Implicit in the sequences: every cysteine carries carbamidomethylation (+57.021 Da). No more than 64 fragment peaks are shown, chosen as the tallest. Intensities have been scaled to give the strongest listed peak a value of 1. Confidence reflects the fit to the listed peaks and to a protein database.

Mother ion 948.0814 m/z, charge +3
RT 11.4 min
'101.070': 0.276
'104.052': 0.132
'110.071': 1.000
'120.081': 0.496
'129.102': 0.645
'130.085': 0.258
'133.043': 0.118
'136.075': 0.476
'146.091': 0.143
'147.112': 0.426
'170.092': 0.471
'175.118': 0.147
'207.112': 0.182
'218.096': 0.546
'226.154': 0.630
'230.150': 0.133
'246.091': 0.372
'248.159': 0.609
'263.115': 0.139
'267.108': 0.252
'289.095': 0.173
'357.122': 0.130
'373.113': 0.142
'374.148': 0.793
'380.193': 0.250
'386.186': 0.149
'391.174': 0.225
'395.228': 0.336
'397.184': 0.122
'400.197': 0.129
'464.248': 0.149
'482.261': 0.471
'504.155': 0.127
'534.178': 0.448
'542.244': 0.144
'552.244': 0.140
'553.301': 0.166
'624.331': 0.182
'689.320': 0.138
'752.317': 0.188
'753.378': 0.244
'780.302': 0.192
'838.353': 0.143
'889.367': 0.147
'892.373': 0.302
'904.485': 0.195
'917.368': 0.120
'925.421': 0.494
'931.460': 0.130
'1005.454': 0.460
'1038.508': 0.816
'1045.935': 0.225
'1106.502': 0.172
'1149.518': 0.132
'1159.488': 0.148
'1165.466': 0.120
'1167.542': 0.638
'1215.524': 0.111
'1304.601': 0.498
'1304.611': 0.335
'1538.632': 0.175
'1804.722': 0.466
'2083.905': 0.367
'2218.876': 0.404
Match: NMQCPKPDCMYLHELGDEAASFTK, confident, 99%
PTMs: only the fixed ones | Monoisotopic mass: 2841.2230 Da | Error: -0.2 ppm | Share of listed intensity explained: 74% | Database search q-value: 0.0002 | Measured neutral mass: 2841.222 Da | Order not fixed by the main ion series: N1-M2, P7-L12, G16-D17
What each peak is: [(101.07, "immonium Q"), (104.05, "immonium M"), (110.07, "immonium H"), (120.08, "immonium F"), (129.10, "y1-H2O"), (130.09, "y1-NH3"), (133.04, "immonium C(cam)"), (136.08, "immonium Y"), (147.11, "y1"), (218.10, "a2"), (226.15, "internal PK"), (230.15, "y2-H2O"), (246.09, "b2"), (248.16, "y2"), (267.11, "internal HE"), (289.10, "internal QC"), (357.12, "b3-NH3"), (374.15, "b3"), (380.19, "internal LHE"), (386.19, "internal CPK"), (395.23, "y3"), (464.25, "y4-H2O"), (482.26, "y4"), (504.16, "internal PDCM"), (534.18, "b4"), (553.30, "y5"), (624.33, "y6"), (753.38, "y7"), (780.30, "internal PDCMYL"), (838.35, "b13 2+"), (925.42, "y9"), (1038.51, "y10"), (1106.50, "y19 2+"), (1167.54, "y11"), (1304.61, "y12"), (1538.63, "b12"), (1804.72, "b14"), (2083.91, "y18"), (2218.88, "b18")]

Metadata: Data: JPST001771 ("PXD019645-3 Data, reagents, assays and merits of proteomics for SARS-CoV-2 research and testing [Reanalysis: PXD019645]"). Digestion was done with trypsin. MS instrument: Orbitrap Fusion Lumos.